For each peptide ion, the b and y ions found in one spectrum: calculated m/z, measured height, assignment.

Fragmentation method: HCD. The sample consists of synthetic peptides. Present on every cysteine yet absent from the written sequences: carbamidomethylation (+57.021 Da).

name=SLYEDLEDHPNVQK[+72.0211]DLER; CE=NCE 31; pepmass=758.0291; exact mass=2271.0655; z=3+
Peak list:
175.119  36 <y1>
201.123  92 <b2>
209.126  3 <y3++>
304.162  3 <y2>
364.187  15 <b3>
366.698  1 <y5++>
417.246  24 <y3>
430.727  1 <y6++>
493.229  7 <b4>
532.273  11 <y4>
537.283  4 <y8++>
585.809  15 <y9++>
608.256  5 <b5>
654.339  24 <y10++>
657.286  3 <b11++>
711.852  12 <y11++>
721.340  2 <b6>
732.389  12 <y5>
776.374  13 <y12++>
832.916  29 <y13++>
860.447  15 <y6>
890.429  55 <y14++>
928.421  1 <b15++>
954.950  48 <y15++>
959.516  10 <y7>
965.410  1 <b8>
1036.482  100 <y16++>
1073.559  13 <y8>
1170.611  58 <y9>
1307.670  10 <y10>
1422.697  5 <y11>
1551.740  1 <y12>

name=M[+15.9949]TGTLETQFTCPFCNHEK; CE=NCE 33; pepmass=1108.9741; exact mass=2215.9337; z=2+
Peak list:
249.090  100 <b2>
276.155  9 <y2>
306.112  22 <b3>
407.159  58 <b4>
413.214  49 <y3>
520.244  10 <b5>
527.257  36 <y4>
649.286  9 <b6>
971.400  50 <b16++>

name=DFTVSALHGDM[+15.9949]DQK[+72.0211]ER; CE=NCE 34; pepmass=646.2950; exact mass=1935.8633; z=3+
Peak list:
175.119  100 <y1>
263.103  44 <b2>
364.150  7 <b3>
602.257  50 <y9++>
632.336  23 <y4>
658.799  10 <y10++>
737.833  54 <y12++>
787.367  23 <y13++>
837.891  23 <y14++>
894.399  9 <y6>
1066.447  28 <y8>
1203.506  22 <y9>

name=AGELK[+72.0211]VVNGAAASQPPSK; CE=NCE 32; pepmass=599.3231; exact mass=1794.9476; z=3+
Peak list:
129.066  15 <b2>
147.113  45 <y1>
166.102  6 <y3++>
214.629  3 <y4++>
234.145  3 <y2>
258.108  13 <b3>
286.158  13 <b5++>
322.174  7 <y6++>
331.198  11 <y3>
357.693  1 <y7++>
371.193  26 <b4>
428.250  100 <y4>
556.309  7 <y5>
571.309  19 <b5>
577.314  1 <b12++>
613.330  1 <y13++>
643.341  35 <y6>
670.377  22 <b6>
714.378  51 <y7>
733.386  4 <b15++>
769.445  4 <b7>
785.415  46 <y8>
834.452  1 <y16++>
883.488  3 <b8>
913.474  7 <y10>
1153.621  1 <b12>